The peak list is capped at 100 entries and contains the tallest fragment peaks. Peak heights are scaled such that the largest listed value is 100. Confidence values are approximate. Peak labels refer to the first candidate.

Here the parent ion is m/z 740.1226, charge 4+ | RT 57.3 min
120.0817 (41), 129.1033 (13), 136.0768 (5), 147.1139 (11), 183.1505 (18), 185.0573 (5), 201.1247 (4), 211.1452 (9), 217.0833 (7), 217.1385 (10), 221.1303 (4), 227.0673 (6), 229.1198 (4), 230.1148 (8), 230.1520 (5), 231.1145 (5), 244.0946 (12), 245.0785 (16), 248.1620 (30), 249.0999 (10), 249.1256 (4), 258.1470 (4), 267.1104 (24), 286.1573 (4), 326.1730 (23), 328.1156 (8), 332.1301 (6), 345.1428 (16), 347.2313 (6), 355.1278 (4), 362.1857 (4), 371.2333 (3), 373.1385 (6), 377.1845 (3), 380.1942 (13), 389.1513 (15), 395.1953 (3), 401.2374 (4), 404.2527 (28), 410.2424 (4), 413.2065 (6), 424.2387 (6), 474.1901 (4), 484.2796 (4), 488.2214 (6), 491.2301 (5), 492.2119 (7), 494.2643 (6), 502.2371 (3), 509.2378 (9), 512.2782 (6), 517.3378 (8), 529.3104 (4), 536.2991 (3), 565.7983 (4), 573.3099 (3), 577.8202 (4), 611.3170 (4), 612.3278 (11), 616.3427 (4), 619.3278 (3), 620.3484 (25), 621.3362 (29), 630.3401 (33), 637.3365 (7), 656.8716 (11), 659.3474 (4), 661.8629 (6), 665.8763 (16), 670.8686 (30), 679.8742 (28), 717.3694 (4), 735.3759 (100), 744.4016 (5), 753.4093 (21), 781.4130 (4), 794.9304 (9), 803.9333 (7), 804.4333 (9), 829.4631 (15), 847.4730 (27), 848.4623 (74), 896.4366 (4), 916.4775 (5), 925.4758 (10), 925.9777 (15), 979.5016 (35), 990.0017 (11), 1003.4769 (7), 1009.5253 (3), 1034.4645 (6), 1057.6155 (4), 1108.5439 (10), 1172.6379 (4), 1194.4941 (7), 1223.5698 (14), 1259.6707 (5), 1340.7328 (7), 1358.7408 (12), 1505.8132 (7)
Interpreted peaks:
147.1139	y1 +K
248.1620	y2 +T
347.2313	y3 +V
404.2527	y4 +G
517.3378	y5 +I
620.3484	y6 +C
735.3759	y7 +D
848.4623	y8 +I
979.5016	y9 +M
1108.5439	y10 +E
1223.5698	y11 +D
267.1104	b2 +EH
380.1942	b3 +L
509.2378	b4 +E
637.3365	b5 +K
847.4730	b7 +PI
424.2387	b7++
1057.6155	b9 +PI
529.3104	b9++
1172.6379	b10 +D
1259.6707	b11 +S
630.3401	b11++
1358.7408	b12 +V
679.8742	b12++
1505.8132	b13 +F
753.4093	b13++
803.9333	b14++ +T
925.4758	b16++ +QD
990.0017	b17++ +E
129.1033	y1-H2O
230.1520	y2-H2O
249.0999	b2-H2O
362.1857	b3-H2O
491.2301	b4-H2O
619.3278	b5-H2O
829.4631	b7-H2O
577.8202	b10-H2O++
621.3362	b11-H2O++
1340.7328	b12-H2O
670.8686	b12-H2O++
744.4016	b13-H2O++
794.9304	b14-H2O++
916.4775	b16-H2O++
183.1505	PI-CO internal
201.1247	VT internal
211.1452	PI internal
217.0833	DE-CO internal
221.1303	FT-CO internal
227.0673	DE-H2O internal
229.1198	ID internal
230.1148	TQ internal
231.1145	FT-H2O internal
244.0946	QD internal
245.0785	DE internal
249.1256	FT internal
258.1470	EK internal
326.1730	PID internal
332.1301	IDC internal
345.1428	TQD internal
355.1278	QDE-H2O internal
371.2333	LEK internal
373.1385	QDE internal
377.1845	FTQ internal
389.1513	DCIG internal
413.2065	PIDS internal
474.1901	TQDE internal
492.2119	FTQD internal
512.2782	PIDSV internal
659.3474	PIDSVF internal
120.0817	imm F
804.4333	b14++ 13C
925.9777	b16++ 13C
Leading candidate: EHLEKPIPIDSVFTQDEMIDCIGVTK (confidence 0.99)
Mods: none | Formula: C130H209N31O43S2 | Precursor error: +1.7 ppm | Organism: Trichoplusia ni | Residues whose order the peaks leave open: E1-H2, P6-I7, P8-I9

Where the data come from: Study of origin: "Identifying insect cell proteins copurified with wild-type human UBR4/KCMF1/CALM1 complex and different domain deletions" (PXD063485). The sample analysed here came from Trichoplusia ni. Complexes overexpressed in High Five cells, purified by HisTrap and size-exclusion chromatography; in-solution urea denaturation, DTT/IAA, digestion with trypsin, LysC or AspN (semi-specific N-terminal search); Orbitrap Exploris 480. The sample: strain: High Five cells; material: purified recombinant human UBR4/KCMF1/CALM1 complex with copurified insect proteins; extract: HisTrap affinity and size-exclusion purification. Protease: trypsin. MS2 spectra: HCD, acquired on Orbitrap Exploris 480.